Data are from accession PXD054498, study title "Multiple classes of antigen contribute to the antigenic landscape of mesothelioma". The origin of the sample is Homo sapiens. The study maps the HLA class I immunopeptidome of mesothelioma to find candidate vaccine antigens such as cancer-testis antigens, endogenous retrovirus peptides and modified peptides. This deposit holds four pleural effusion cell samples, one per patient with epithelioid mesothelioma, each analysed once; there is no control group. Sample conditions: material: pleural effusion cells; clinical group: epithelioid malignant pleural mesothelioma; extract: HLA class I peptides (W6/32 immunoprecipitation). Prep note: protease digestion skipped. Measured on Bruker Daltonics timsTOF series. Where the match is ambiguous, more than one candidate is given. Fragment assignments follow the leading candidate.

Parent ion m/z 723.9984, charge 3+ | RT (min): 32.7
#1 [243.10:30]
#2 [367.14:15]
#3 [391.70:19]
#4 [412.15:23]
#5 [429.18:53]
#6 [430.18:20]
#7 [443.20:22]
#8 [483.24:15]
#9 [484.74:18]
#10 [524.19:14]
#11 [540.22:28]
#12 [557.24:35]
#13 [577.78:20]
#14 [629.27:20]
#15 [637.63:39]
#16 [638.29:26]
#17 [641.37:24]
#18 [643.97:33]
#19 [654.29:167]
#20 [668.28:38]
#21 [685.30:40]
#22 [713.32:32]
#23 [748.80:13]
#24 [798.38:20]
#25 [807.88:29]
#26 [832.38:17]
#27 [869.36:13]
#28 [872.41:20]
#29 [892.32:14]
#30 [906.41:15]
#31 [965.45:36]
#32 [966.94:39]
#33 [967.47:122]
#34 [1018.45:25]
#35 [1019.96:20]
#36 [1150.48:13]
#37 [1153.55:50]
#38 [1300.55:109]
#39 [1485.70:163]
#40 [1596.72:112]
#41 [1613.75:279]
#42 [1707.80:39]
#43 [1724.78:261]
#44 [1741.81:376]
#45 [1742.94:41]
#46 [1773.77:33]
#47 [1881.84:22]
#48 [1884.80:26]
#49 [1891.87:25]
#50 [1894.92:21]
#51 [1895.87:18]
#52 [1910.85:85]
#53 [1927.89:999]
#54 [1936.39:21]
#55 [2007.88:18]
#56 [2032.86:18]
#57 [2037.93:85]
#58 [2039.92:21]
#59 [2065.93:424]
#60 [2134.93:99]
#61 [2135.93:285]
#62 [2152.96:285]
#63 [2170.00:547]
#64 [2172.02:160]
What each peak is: 654.29: y5; 391.70: y6^2 +K; 967.47: y8 +GQ; 1153.55: y9 +W; 1485.70: y12 +GQF; 1741.81: y14 +QQ; 1927.89: y15 +W; 243.10: b2 +NQ; 429.18: b3 +W; 557.24: b4 +Q; 685.30: b5 +Q; 1613.75: b13; 1724.78: y14-17; 1910.85: y15-17; 2037.93: y16-18; 1019.96: y16-17^2; 412.15: b3-17; 540.22: b4-17; 668.28: b5-17; 1596.72: b13-17; 798.38: b13-18^2; 2170.00: precursor; 443.20: int QWQ; 430.18: b3 isotope
Potential peptides:
  NQWQQGQFWGQKPWSQH, secure, 99%
PTMs: none; Formula: C100H132N30O26; Theoretical neutral mass: 2168.9929 Da; Mass error: -9.0 ppm; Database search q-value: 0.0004; Taxon: Homo sapiens; Measured neutral mass: 2168.973 Da; Stretches of unproven order: N1-Q2, G6-F8, G10-Q11, W14-H17